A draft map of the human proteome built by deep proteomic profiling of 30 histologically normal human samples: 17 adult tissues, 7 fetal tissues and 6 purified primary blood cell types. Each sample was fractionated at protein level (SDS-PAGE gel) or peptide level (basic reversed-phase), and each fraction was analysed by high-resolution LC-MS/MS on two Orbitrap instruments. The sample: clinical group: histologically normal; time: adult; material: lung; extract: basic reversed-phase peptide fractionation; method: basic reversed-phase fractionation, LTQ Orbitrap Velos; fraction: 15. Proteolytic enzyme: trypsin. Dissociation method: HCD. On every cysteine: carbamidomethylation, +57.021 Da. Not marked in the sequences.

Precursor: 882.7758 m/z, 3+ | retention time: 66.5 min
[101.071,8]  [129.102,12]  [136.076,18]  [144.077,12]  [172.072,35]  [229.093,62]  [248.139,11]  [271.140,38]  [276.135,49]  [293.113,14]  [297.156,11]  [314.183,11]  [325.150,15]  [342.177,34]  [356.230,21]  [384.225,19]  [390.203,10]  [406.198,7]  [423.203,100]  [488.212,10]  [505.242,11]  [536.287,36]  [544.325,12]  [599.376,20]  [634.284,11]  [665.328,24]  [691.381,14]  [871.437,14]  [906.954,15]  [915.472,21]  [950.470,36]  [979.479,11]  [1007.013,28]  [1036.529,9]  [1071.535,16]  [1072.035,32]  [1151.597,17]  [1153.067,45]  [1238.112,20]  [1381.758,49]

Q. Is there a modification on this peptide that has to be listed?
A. Yes, record carbamylation on the N-terminus.

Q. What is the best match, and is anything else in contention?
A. [Carbamyl]-QGLYELSASNFELHVAQGDHFIK
Estimated confidence: firm, 99%

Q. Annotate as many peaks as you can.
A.
101.071  imm(Q)
129.102  y1-H2O
136.076  imm(Y)
144.077  a1
172.072  b1
229.093  b2
293.113  int(YE)
314.183  a3
325.150  b3-NH3
342.177  b3
390.203  int(FEL)
406.198  int(LYE)
488.212  b4-NH3
505.242  b4
544.325  y4
634.284  b5
871.437  y15++
906.954  y16++
915.472  y8
950.470  y17++
1007.013  y18++
1071.535  y19++
1072.035  y19++ isotope
1151.597  y10
1153.067  y20++
1238.112  y22++

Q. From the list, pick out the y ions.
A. y4, y8, y10, y15, y16, y17, y18, y19, y20 and y22.

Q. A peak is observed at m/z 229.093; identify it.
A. m/z 229.093 is assigned as b2, that is, the first 2 residues (QG), charge 1+.